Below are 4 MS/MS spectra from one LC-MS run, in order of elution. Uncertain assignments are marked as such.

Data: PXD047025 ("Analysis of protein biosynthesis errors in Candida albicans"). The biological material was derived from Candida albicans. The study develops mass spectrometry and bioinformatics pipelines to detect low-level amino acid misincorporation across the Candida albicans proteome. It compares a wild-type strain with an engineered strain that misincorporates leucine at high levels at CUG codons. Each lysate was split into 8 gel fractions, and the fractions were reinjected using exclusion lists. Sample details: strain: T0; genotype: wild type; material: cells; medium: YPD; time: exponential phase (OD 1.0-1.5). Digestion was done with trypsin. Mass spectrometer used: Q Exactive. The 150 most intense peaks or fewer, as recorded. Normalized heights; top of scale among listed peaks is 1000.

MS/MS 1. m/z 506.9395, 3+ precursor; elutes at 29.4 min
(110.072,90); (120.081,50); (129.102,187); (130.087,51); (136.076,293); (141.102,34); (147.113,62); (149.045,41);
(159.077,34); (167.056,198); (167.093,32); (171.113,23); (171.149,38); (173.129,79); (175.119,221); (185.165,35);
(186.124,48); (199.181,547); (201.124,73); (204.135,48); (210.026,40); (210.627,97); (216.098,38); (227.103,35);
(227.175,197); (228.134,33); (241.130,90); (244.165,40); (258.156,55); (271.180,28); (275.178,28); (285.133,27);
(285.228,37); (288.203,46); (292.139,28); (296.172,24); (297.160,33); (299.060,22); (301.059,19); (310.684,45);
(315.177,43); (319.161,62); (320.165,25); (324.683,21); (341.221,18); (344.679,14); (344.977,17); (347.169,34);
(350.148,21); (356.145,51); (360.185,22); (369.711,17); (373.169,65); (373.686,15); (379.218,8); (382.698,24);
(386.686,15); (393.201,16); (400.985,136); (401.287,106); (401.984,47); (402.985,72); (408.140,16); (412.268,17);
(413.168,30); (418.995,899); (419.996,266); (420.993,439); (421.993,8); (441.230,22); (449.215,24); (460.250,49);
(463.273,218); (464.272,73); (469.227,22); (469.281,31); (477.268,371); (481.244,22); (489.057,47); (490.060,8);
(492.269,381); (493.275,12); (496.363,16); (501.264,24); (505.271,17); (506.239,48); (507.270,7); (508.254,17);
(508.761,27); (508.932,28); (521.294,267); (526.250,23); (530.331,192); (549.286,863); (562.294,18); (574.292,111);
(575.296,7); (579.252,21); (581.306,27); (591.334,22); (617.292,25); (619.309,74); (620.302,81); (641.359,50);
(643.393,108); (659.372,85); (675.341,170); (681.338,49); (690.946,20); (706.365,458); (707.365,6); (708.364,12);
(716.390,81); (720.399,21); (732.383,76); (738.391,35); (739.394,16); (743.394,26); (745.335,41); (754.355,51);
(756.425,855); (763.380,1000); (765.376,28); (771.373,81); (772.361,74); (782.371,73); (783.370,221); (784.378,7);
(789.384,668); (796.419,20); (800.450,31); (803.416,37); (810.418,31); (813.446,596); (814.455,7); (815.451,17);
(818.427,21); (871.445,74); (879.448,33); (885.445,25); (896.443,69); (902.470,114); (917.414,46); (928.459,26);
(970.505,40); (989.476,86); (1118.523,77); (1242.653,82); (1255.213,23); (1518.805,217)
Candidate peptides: {"TRPH(cam)VDPEEIIR": 0.75, "(cam)-TRPHVDPEEIIR": 0.05, "another sequence or form": 0.20}
Positional isomers that this scan does not fully resolve.
Peak labels (top candidate):
- H immonium, 110.072
- y1, 175.119
- b2-NH3, 241.130
- b2, 258.156
- y2-NH3, 271.180
- y2, 288.203
- b5++, 324.683
- PEE internal, 356.145
- y6-H2O++, 369.711
- b6-NH3++, 373.686
- y3, 401.287
- PEEI internal, 469.227
- precursor-NH3+++, 501.264
- PH(cam)VD internal, 506.239
- a4, 521.294
- y4, 530.331
- b4, 549.286
- y9-NH3++, 574.292
- y5-H2O, 641.359
- y5, 659.372
- y6, 756.425
- b6, 763.380
- y7, 871.445
- b8, 989.476
- b9, 1118.523
- precursor, 1518.805

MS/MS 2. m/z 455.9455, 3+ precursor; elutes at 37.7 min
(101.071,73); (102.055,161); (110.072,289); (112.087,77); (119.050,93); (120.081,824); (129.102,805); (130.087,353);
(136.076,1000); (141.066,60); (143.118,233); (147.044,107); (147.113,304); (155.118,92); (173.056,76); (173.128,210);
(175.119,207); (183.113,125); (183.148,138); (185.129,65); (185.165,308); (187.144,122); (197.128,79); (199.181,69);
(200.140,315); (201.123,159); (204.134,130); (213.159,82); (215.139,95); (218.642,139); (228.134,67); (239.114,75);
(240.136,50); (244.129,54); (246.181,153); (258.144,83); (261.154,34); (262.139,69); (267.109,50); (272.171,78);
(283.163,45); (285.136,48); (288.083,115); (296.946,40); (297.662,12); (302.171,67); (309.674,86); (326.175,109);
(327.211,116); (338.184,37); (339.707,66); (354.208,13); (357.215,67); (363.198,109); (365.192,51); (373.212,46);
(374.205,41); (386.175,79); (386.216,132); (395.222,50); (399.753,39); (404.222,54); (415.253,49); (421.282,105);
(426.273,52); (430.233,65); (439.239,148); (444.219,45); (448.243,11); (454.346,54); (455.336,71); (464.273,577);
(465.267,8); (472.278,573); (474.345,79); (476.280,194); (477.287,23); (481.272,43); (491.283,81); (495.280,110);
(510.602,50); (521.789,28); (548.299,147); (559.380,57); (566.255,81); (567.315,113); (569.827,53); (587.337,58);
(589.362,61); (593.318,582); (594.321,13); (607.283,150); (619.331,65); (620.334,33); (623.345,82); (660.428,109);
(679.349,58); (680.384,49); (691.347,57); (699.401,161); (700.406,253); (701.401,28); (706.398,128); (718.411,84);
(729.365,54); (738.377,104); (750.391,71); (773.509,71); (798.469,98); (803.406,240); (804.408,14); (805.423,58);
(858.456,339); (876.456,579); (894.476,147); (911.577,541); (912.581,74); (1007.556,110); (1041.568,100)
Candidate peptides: {"(cam)-RIHELTSLIVK": 0.55, "RIH(cam)ELTSLIVK": 0.15, "another sequence or form": 0.30}
Positional isomers that this scan does not fully resolve.
Peak labels (top candidate):
- E immonium, 102.055
- H immonium, 110.072
- R-NH3 immonium, 112.087
- y1-H2O, 129.102
- y1-NH3, 130.087
- y1, 147.113
- y2, 246.181
- LTS internal, 302.171
- b2, 327.211
- b6-H2O++, 395.222
- b6++, 404.222
- LTSL internal, 415.253
- b3, 464.273
- b8-H2O++, 495.280
- y5, 559.380
- b4, 593.318
- b4 13C, 594.321
- y6, 660.428
- b5, 706.398
- y7, 773.509
- b7-H2O, 876.456
- b7, 894.476
- b8, 1007.556

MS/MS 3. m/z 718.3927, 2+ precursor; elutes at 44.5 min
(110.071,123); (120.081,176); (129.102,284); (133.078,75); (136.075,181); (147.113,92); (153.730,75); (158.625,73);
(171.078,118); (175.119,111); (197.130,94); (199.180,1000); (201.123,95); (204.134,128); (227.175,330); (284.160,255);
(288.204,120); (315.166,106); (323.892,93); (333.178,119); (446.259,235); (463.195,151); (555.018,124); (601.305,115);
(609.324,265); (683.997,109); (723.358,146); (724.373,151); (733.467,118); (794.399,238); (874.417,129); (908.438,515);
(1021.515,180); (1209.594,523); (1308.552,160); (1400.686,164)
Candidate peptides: {"LISTINANYIE(cam)K": 0.75, "another sequence or form": 0.25}
Peak labels:
- y1-H2O, 129.102
- Y immonium, 136.075
- y1, 147.113
- a2, 199.180
- IS internal, 201.123
- b2, 227.175
- y2-H2O, 315.166
- y2, 333.178
- y3, 446.259
- y4, 609.324
- y5, 723.358
- y6, 794.399
- y7, 908.438
- y8, 1021.515
- y10, 1209.594

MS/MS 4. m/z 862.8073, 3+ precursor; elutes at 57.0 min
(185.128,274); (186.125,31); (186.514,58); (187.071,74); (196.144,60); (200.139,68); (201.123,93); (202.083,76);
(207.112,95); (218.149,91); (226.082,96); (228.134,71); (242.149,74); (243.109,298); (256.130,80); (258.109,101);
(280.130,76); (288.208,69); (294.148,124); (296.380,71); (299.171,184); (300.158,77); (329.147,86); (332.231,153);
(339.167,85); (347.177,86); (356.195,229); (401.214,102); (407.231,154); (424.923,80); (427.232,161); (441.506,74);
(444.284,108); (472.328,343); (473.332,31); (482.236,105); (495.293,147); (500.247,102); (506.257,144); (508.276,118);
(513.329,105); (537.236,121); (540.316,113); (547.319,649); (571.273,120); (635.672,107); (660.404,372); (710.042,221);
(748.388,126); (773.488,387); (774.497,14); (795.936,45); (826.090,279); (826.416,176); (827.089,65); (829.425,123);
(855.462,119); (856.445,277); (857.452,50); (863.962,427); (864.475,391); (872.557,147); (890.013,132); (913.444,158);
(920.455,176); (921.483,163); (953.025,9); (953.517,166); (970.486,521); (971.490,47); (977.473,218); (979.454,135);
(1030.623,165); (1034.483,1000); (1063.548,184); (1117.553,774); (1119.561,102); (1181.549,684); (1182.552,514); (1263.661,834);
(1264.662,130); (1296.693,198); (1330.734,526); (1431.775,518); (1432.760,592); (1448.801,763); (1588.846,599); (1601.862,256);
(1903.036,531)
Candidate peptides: {"AINSANITSLGITGQDSAVIISQK(cam)K": 0.65, "AINSANITSLGITGQDSAVIISQKK(cam)": 0.10, "another sequence or form": 0.25}
Positional isomers that this scan does not fully resolve.
Peak labels (top candidate):
- b2, 185.128
- b3, 299.171
- y2, 332.231
- SQK(cam) internal, 401.214
- y4, 547.319
- y5, 660.404
- y6, 773.488
- y6 13C, 774.497
- y7, 872.557
- y9, 1030.623
- b14-NH3, 1296.693
- y12, 1330.734
- y13, 1431.775
- y18, 1903.036